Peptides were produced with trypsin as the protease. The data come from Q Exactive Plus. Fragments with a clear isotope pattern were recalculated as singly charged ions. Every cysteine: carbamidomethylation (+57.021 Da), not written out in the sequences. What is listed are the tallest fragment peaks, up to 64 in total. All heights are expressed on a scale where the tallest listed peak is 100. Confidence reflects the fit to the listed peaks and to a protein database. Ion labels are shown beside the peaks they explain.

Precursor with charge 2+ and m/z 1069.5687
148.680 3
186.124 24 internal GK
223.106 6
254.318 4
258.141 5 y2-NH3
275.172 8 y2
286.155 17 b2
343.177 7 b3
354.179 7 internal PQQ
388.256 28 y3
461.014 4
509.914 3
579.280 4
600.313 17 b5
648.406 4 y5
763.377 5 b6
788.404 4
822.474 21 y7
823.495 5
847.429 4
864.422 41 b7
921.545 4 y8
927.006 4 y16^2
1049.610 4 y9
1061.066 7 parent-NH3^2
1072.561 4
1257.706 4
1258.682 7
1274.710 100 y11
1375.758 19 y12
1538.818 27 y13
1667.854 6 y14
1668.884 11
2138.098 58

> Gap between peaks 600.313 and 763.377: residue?
The separation is 163.064, consistent with tyrosine (Y) at residue mass 163.063.

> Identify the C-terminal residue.
K (lysine).

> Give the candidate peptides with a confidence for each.
VWGKEYTPQQVSSFILQK [0.99]

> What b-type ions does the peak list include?
b2, b3, b5, b6 and b7.

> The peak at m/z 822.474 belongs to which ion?
m/z 822.474 is assigned as y7, that is, the last 7 residues (SSFILQK), charge 1+.

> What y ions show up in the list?
y2, y3, y5, y7, y8, y9, y11, y12, y13, y14 and y16.